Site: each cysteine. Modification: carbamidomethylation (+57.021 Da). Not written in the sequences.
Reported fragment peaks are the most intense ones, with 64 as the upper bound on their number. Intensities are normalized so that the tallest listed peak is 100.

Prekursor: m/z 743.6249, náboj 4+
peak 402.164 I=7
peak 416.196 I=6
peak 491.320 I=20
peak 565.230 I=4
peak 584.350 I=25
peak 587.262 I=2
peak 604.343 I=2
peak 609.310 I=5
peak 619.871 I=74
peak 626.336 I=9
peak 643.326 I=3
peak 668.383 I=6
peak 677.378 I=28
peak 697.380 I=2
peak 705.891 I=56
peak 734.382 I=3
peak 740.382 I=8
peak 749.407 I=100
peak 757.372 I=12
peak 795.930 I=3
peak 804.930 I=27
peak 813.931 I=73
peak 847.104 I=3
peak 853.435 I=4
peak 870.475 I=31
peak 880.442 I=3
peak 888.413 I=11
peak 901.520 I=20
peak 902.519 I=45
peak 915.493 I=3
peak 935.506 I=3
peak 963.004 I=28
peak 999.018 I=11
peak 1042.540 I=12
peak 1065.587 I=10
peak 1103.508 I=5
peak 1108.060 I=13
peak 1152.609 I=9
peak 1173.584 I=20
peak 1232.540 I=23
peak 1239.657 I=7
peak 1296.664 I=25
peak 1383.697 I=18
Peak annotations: 491.320 [y8++]; 584.350 [y10++]; 619.871 [y11++]; 677.378 [y12++]; 705.891 [y13++]; 749.407 [y14++]; 813.931 [y15++]; 870.475 [y16++]; 999.018 [y19++]; 1042.540 [y20++]; 1108.060 [y21++]; 1173.584 [y22++]; 416.196 [b4]; 626.336 [b6]; 757.372 [b7]; 888.413 [b8]; 1103.508 [b11]; 1232.540 [b12]; 668.383 [y12-H2O++]; 697.380 [y13-NH3++]; 804.930 [y15-H2O++]; 1383.697 [y26-NH3++]; 609.310 [b6-NH3]
Hits:
* MGINPIMMSAGELESGN[+0.9840]AGEPAKLIRQR 98%
PTMs: deamidation on N17; Formula: C124H211N37O41S3; Error: -0.7 ppm; Intensity explained: 75%; Backbone bonds with an ion: 14 of 27; Order not shown by the fragments: M1-N4, P5-I6, A10-G11, G19-E20, P21-R28

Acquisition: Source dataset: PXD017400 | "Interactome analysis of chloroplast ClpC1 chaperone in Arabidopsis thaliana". The sample was taken from Arabidopsis thaliana. Sample details: material: rosette leaf, StrepTactin affinity eluate. Protease used: trypsin. The peptides were measured on Q Exactive.